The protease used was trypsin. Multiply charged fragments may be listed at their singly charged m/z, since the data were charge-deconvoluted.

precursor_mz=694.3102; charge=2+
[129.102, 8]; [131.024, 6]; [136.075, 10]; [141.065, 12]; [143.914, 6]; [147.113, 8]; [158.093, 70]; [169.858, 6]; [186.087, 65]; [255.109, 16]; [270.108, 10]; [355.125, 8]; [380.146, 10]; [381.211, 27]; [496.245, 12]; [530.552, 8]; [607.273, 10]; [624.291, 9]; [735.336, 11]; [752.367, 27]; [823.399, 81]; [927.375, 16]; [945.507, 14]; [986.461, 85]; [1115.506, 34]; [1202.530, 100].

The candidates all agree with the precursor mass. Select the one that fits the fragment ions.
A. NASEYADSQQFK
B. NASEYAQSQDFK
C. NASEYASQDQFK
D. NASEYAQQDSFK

D - NASEYAQQDSFK. b and y ions with a match: 7 for A, 8 for B, 7 for C and 10 for D.

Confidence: 0.99
Peak labels:
ion	m/z
y10	1202.53
y8	986.46
y7	823.40
a2	158.09
b2	186.09
y9	1115.51
y6	752.37
y3	381.21
b3-H2O	255.11
y4	496.25
y6-NH3	735.34
y5-NH3	607.27
internal SEY	380.15
imm Y	136.08
y5	624.29
y1	147.11
y1-H2O	129.10